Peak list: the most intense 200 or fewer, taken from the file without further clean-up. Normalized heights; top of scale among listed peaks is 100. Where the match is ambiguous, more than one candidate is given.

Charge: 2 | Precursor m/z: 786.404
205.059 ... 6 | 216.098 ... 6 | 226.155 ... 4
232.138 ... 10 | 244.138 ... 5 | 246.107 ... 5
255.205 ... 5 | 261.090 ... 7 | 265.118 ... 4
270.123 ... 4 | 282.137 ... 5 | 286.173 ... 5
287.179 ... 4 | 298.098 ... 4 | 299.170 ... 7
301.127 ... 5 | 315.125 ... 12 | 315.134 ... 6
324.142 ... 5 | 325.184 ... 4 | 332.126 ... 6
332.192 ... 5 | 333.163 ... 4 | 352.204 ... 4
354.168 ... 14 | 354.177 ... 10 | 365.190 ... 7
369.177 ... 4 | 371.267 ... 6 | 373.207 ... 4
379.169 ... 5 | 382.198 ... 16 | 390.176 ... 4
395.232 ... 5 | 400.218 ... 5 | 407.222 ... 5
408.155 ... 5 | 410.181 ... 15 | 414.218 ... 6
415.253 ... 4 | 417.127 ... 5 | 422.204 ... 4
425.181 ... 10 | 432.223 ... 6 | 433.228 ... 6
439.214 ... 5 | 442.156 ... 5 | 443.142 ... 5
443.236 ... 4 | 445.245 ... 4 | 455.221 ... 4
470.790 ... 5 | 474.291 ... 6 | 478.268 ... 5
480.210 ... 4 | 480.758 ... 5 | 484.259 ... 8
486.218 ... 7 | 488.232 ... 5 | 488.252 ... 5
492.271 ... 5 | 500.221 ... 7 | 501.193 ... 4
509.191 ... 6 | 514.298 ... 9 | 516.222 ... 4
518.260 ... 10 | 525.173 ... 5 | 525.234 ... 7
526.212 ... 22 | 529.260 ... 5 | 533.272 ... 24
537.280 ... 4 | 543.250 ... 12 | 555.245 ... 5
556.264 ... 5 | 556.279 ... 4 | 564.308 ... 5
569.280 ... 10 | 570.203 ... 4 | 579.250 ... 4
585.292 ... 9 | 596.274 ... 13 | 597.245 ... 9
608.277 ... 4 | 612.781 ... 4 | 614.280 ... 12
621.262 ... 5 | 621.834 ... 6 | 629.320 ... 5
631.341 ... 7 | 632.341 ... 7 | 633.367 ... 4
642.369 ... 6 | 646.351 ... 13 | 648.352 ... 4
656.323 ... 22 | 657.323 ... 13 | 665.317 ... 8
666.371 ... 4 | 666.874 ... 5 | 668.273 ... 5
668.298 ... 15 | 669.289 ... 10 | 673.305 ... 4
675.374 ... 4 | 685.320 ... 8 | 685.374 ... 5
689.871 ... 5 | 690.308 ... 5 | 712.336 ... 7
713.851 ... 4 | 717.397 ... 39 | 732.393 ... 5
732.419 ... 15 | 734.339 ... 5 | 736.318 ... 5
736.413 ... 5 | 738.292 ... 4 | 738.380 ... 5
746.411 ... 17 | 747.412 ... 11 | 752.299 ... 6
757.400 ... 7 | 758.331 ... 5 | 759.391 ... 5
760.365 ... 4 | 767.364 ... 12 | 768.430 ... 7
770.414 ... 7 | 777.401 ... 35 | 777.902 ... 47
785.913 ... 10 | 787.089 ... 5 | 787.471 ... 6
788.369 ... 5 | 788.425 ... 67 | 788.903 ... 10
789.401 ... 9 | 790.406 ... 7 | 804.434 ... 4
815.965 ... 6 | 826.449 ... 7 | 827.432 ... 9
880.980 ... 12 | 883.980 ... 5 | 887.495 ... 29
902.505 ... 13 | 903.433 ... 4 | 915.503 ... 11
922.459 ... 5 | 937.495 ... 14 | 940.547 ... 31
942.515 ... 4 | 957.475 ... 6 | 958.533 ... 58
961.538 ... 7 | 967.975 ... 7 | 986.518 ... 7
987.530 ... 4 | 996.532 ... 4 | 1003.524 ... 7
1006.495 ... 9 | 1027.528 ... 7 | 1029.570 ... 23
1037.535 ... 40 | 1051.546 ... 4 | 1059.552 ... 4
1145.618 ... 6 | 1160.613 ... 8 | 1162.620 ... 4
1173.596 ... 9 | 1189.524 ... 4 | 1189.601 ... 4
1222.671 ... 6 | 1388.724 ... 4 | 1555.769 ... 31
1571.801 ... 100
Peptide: QGELDAAVAALTAEGR
Confidence: confident, 99%
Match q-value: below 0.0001 | Protein: D-xylose 1-dehydrogenase (CCNA_01345, A0A0H3C943) | Residues: 47-62 | Residues whose order the peaks leave open: Q1-E3, L4-D5, A13-E14, G15-R16
Fragment matches: 232.138: y2, 298.098: b3-NH3, 315.134: b3, 414.218: y4-H2O, 432.223: y4, 525.234: b5-H2O, 526.212: b5-NH3, 533.272: y5, 543.250: b5, 596.274: b6-H2O, 597.245: b6-NH3, 614.280: b6, 629.320: y6-NH3, 646.351: y6, 657.323: a7, 668.298: b7-NH3, 685.320: b7, 713.851: y15-NH3++, 717.397: y7, 767.364: b8-NH3, 770.414: y8-H2O, 777.401: prec-H2O++, 777.902: prec-NH3++, 788.425: y8, 887.495: y9, 958.533: y10, 1029.570: y11, 1571.801: prec

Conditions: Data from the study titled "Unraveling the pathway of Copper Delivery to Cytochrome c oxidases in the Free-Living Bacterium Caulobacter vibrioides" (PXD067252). The sample analysed here came from Caulobacter vibrioides NA1000. Sample details: strain: NA1000; material: whole cells. Enzyme used for proteolysis: trypsin. The instrument in this experiment was timsTOF Pro.